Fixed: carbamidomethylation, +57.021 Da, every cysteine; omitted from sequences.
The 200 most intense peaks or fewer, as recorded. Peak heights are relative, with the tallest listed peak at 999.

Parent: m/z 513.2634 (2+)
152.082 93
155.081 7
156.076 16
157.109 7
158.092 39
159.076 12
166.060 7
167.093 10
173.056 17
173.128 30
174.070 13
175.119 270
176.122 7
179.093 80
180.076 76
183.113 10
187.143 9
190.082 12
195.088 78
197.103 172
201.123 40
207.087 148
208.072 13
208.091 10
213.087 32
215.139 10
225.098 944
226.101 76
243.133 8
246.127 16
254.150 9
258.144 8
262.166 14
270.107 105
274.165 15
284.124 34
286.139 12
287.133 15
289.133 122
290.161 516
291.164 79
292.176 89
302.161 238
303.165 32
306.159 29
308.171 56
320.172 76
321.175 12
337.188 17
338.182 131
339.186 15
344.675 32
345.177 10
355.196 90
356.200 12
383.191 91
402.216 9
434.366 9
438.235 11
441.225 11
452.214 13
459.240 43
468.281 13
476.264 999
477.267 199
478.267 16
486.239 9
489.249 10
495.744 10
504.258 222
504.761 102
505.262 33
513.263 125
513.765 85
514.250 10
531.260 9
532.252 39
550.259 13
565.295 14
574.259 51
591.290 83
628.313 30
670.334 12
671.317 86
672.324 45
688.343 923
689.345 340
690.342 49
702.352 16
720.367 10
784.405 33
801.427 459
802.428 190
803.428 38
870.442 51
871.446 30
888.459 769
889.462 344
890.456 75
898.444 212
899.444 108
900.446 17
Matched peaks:
y1: 175.119
y2: 306.159
y4: 476.264
y5: 591.290
y6: 688.343
y6^2: 344.675
y7: 801.427
y8: 888.459
b2: 225.098
b3: 338.182
b5: 550.259
b7: 720.367
y1-18: 157.109
y1-17: 158.092
y2-17: 289.133
y3-17: 402.216
y4-17: 459.240
y5-17: 574.259
y6-18: 670.334
y6-17: 671.317
y7-17: 784.405
y8-18: 870.442
b2-18: 207.087
b3-18: 320.172
b5-18: 532.252
b7-18: 702.352
a2: 197.103
parent-18^2: 504.258
parent^2: 513.263
internal-DG: 173.056
internal-SL-28: 173.128
internal-SL-18: 183.113
internal-SL: 201.123
internal-PD: 213.087
internal-PDG: 270.107
internal-DGI: 286.139
internal-LPDG: 383.191
y1 M+1: 176.122
b2-18 M+1: 208.091
b2 M+1: 226.101
b3-18 M+1: 321.175
b3 M+1: 339.186
y6^2 M+1: 345.177
y4 M+1: 477.267
y4 M+2: 478.267
parent-18^2 M+1: 504.761
parent-18^2 M+2: 505.262
parent^2 M+1: 513.765
y6-17 M+1: 672.324
y6 M+1: 689.345
y6 M+2: 690.342
y7 M+1: 802.428
y7 M+2: 803.428
y8-18 M+1: 871.446
y8 M+1: 889.462
Best hit: HSLPDGIMR 0.70; or HSLPDGLMR 0.25
Neutral mass: 1024.512 Da

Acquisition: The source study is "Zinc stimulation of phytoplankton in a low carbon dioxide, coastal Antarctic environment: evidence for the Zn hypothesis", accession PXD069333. Experimental condition: organism: marine phytoplankton community (marine metagenome); material: seawater particulate biomass on GFF filter; setting: coastal Antarctic surface ocean, shipboard incubation; treatment: unamended control. Enzyme used for proteolysis: trypsin. Note that the instrument was Orbitrap Fusion.